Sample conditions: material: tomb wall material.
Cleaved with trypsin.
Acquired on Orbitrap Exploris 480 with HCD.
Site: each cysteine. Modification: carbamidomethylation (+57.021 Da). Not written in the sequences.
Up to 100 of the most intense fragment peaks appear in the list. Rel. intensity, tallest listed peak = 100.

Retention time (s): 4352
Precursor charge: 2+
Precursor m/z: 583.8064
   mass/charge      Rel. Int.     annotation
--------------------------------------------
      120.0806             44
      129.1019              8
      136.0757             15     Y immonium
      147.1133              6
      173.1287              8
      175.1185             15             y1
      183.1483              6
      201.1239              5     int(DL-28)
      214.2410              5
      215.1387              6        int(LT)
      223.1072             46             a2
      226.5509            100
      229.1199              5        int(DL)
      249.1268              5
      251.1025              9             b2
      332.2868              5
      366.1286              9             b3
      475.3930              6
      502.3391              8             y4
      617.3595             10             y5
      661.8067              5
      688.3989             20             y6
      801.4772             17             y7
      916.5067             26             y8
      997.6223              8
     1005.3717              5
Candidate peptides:
* SYDLADLTLR (0.99)
Modifications: none | Monoisotopic mass: 1165.5979 Da | Bond coverage: 6 of 9